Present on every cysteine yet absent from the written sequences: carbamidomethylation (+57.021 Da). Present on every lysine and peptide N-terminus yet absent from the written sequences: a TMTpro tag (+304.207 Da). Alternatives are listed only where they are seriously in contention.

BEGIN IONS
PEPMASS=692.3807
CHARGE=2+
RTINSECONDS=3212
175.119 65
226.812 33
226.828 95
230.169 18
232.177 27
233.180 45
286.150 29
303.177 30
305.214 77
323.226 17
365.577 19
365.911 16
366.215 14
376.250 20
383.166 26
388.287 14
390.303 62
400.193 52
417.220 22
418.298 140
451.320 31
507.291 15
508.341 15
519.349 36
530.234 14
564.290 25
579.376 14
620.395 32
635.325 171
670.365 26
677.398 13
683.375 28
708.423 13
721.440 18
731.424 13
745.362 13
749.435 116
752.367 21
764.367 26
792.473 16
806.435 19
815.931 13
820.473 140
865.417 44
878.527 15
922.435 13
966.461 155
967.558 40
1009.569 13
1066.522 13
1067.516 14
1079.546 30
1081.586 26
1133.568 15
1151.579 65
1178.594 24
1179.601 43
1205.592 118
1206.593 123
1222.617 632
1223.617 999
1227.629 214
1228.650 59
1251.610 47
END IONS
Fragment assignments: 635.325 y5, 966.461 y8, 418.298 b1, 820.473 b5, 749.435 b4, 305.214 whole tag, 175.119 y1, 390.303 a1, 400.193 y3-NH3, 865.417 y7, 519.349 b2, 620.395 b3, 303.177 y2, 286.150 y2-NH3, 683.375 precursor-H2O++, 764.367 y6, 1081.586 b7, 564.290 y4, 417.220 y3, 721.440 a4, 792.473 a5, 731.424 b4-H2O
Peptide matches:
  ITTEAFNQR	0.99
Modifications: only the fixed ones | Theoretical neutral mass: 1382.7479 Da | Bonds covered: 8 of 8

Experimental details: Protein digestion was performed with trypsin. Acquired on Orbitrap Fusion Lumos.